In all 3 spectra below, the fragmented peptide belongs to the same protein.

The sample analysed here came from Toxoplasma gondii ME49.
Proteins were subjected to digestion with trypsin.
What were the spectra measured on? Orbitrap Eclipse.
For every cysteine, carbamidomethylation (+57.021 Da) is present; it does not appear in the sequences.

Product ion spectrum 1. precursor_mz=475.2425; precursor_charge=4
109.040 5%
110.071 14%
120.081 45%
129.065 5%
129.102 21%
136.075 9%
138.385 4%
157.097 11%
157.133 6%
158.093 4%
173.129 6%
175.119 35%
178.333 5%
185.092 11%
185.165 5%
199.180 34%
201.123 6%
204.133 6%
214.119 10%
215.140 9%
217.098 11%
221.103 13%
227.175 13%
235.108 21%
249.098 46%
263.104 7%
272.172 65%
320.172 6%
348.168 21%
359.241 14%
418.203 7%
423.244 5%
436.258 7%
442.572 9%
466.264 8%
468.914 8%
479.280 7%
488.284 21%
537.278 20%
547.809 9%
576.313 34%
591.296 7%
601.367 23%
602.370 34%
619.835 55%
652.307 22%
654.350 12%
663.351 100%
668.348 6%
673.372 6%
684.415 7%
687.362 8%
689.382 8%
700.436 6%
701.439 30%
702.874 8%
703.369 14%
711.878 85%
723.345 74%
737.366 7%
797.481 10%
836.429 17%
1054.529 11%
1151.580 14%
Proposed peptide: GGVFDPSSGHTSVIREPR (prob. 99%)
Assigned peaks:
m/z 110.071: imm(H)
m/z 120.081: imm(F)
m/z 129.102: int. GV-CO
m/z 157.097: int. GV
m/z 158.093: y1-NH3
m/z 175.119: y1
m/z 185.092: int. PS
m/z 214.119: b3
m/z 235.108: int. FD-CO
m/z 263.104: int. FD
m/z 272.172: y2
m/z 442.572: y12^3+
m/z 479.280: y8^2+
m/z 547.809: y9^2+
m/z 576.313: y10^2+
m/z 619.835: y11^2+
m/z 654.350: y12-H2O^2+
m/z 663.351: y12^2+
m/z 702.874: y13-H2O^2+
m/z 703.369: y13-NH3^2+
m/z 711.878: y13^2+

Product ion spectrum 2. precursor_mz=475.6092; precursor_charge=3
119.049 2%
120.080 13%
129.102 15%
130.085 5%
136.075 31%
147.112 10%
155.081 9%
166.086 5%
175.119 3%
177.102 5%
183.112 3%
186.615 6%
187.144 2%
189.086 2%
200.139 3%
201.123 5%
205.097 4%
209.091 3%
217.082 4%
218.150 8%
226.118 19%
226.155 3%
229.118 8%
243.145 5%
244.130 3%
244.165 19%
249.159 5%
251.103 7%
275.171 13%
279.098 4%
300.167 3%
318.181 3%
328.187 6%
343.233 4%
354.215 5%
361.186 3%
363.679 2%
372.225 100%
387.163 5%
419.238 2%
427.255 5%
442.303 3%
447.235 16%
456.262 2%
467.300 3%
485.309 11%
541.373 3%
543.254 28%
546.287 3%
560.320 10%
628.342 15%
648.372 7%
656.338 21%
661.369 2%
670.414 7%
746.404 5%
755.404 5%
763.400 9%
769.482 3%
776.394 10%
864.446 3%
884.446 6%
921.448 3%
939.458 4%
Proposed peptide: RDDVGIVEVVVPK (prob. 99%)
Assigned peaks:
m/z 129.102: y1-H2O
m/z 130.085: y1-NH3
m/z 147.112: y1
m/z 226.155: y2-H2O
m/z 244.165: y2
m/z 328.187: int. VEV
m/z 343.233: y3
m/z 387.163: b3
m/z 427.255: int. VEVV
m/z 442.303: y4
m/z 541.373: y5
m/z 543.254: b5
m/z 628.342: a6
m/z 656.338: b6
m/z 670.414: y6
m/z 755.404: b7
m/z 769.482: y7
m/z 884.446: b8

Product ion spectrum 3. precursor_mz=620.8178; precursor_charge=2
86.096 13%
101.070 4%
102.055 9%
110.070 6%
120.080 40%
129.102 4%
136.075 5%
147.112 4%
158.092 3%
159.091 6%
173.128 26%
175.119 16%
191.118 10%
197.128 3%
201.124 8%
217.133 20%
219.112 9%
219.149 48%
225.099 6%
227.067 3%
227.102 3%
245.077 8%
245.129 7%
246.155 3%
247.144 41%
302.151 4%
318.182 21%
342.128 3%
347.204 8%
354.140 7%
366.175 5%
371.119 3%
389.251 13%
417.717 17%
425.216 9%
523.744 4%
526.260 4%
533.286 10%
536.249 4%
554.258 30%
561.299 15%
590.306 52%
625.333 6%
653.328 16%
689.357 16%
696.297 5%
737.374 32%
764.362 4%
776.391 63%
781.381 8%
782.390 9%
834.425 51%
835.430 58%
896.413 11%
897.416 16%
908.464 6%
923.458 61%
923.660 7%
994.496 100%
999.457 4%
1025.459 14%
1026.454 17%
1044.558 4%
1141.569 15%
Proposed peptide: VFAFSQGDTLR (prob. 99%)
Assigned peaks:
m/z 86.096: imm(L/I)
m/z 101.070: imm(Q)
m/z 120.080: imm(F)
m/z 158.092: y1-NH3
m/z 175.119: y1
m/z 191.118: int. FA-CO
m/z 219.112: int. FA
m/z 219.149: a2
m/z 247.144: b2
m/z 318.182: b3
m/z 389.251: y3
m/z 561.299: y5
m/z 689.357: y6
m/z 776.391: y7
m/z 923.458: y8
m/z 994.496: y9
m/z 1141.569: y10
Probably co-isolated: SLSHEVQDEPFGWTAR, charge 3, m/z 620.29; its peaks: b2 201.124, y2 246.155, y3 347.204, b4 425.216, y4 533.286, b5 554.258, y5 590.306, b6 653.328, y6 737.374, b7 781.381, y7 834.425, b8 896.413, b9 1025.459

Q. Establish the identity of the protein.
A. RNA recognition motif-containing protein (TGME49_240710, S8FAJ1).

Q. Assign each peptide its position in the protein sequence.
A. GGVFDPSSGHTSVIREPR (48-65), RDDVGIVEVVVPK (327-339), VFAFSQGDTLR (396-406).

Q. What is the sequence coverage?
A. Residues covered: 42; residues in the protein: 929; coverage: 5%.